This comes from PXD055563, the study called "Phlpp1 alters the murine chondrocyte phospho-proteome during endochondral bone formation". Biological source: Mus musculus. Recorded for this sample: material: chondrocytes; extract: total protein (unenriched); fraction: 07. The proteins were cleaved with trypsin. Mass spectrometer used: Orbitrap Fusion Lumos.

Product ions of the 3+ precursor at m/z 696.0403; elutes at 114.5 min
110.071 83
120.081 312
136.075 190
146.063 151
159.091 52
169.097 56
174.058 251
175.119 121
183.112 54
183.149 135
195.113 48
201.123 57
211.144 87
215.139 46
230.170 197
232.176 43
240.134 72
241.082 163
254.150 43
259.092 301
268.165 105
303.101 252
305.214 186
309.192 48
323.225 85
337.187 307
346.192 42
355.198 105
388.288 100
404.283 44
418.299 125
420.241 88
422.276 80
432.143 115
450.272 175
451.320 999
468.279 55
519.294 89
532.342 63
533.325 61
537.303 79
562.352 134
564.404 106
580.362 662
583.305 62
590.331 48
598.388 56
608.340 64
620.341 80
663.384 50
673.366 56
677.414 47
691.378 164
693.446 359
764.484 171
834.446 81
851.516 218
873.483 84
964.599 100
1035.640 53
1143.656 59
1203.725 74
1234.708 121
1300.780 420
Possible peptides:
#1 (ac)-MEEPLGSPPAALSALEK(tmtpro)	high, 99%
Molecular formula: C86[13C]7H153N19[15N]2O30S
Mass error: +0.1 ppm
Bonds covered: 12 of 16
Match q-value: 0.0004
Protein's organism: Mus musculus
What each peak is: 451.320 -> y1, 580.362 -> y2, 693.446 -> y3, 764.484 -> y4, 851.516 -> y5, 964.599 -> y6, 1035.640 -> y7, 1203.725 -> y9, 1300.780 -> y10, 174.058 -> b1, 303.101 -> b2, 432.143 -> b3, 562.352 -> y2-H2O, 146.063 -> a1, 169.097 -> internal PA, 183.112 -> internal LS-H2O, 183.149 -> internal PL-CO, 195.113 -> internal PP, 201.123 -> internal LS, 211.144 -> internal PL, 240.134 -> internal PAA, 241.082 -> internal EE-H2O, 259.092 -> internal EE, 268.165 -> internal PLG, 337.187 -> internal PPAA, 355.198 -> internal PLGS, 450.272 -> internal PPAAL, 537.303 -> internal PPAALS, 305.214 -> cleaved tag